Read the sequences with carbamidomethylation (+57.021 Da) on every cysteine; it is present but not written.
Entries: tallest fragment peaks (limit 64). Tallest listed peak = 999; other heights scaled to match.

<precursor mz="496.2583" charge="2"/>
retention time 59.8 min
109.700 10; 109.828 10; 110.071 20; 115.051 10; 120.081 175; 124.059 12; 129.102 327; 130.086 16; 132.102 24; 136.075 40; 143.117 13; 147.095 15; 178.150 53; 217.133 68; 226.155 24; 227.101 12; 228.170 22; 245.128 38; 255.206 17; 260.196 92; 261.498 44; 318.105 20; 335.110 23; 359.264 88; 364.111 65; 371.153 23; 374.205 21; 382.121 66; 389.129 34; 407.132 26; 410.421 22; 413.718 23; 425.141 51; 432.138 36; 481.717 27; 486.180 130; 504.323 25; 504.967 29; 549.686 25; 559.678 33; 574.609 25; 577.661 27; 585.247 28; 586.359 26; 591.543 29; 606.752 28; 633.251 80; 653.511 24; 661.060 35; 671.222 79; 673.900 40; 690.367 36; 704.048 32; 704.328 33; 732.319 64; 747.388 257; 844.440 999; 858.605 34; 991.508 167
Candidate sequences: {"FPGSEDVKL": 0.99}
Modifications: none | Theoretical neutral mass: 990.5022 Da | Bond coverage: 6 of 8 | Precursor neutral mass: 990.502 Da
Fragment annotation:
109.700 10 [n/a]; 109.828 10 [n/a]; 110.071 20 [n/a]; 115.051 10 [n/a]; 120.081 175 [Imm-F]; 124.059 12 [n/a]; 129.102 327 [n/a]; 130.086 16 [n/a]; 132.102 24 [y1]; 136.075 40 [n/a]; 143.117 13 [n/a]; 147.095 15 [n/a]; 178.150 53 [n/a]; 217.133 68 [a2]; 226.155 24 [n/a]; 227.101 12 [n/a]; 228.170 22 [internal-VK]; 245.128 38 [b2]; 255.206 17 [n/a]; 260.196 92 [y2]; 261.498 44 [n/a]; 318.105 20 [n/a]; 335.110 23 [n/a]; 359.264 88 [y3]; 364.111 65 [n/a]; 371.153 23 [internal-PGSE]; 374.205 21 [n/a]; 382.121 66 [n/a]; 389.129 34 [internal-GSED]; 407.132 26 [n/a]; 410.421 22 [n/a]; 413.718 23 [y8-18^2+]; 425.141 51 [n/a]; 432.138 36 [n/a]; 481.717 27 [n/a]; 486.180 130 [internal-PGSED]; 504.323 25 [n/a]; 504.967 29 [n/a]; 549.686 25 [n/a]; 559.678 33 [n/a]; 574.609 25 [n/a]; 577.661 27 [n/a]; 585.247 28 [internal-PGSEDV]; 586.359 26 [n/a]; 591.543 29 [n/a]; 606.752 28 [n/a]; 633.251 80 [b6]; 653.511 24 [n/a]; 661.060 35 [n/a]; 671.222 79 [n/a]; 673.900 40 [n/a]; 690.367 36 [y6]; 704.048 32 [n/a]; 704.328 33 [a7]; 732.319 64 [b7]; 747.388 257 [y7]; 844.440 999 [y8]; 858.605 34 [n/a]; 991.508 167 [parent]

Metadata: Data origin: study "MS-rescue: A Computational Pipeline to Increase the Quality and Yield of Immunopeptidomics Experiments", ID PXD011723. The sample under study is from Homo sapiens. Conditions of this sample: strain: Jurkat; material: cells; health: T-cell acute lymphoblastic leukemia; treatment: lysis with sodium deoxycholate; dose: 0.25% (w/v); extract: HLA class I immunoprecipitation (W6/32); fraction: pooled odd fractions. Digestion enzyme: none used. These spectra were measured on Orbitrap Fusion Lumos.